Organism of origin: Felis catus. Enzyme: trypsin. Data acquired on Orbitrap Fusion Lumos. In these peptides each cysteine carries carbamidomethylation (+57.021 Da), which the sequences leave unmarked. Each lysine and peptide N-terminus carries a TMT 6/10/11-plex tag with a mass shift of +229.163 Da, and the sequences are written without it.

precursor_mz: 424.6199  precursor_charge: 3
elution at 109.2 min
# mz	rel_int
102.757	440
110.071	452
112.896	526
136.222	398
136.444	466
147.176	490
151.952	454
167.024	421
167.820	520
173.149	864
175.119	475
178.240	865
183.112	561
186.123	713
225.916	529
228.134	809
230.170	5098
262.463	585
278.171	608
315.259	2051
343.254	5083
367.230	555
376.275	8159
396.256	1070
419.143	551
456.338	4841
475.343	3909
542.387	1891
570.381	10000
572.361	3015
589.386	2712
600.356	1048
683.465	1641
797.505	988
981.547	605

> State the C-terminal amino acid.
K (lysine).

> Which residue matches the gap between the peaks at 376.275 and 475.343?
The step is 99.068; valine (V) has residue mass 99.068 and matches it.

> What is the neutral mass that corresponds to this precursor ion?
From (m/z − 1.00728) × 3 we get 1270.838 Da.

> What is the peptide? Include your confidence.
{"ILNINVK": "very high, 98%"}

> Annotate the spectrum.
- 228.134: int LN
- 230.170: whole tag
- 315.259: a1
- 343.254: b1
- 376.275: y1
- 456.338: b2
- 475.343: y2
- 542.387: a3
- 570.381: b3
- 572.361: y3-NH3
- 589.386: y3
- 683.465: b4
- 797.505: b5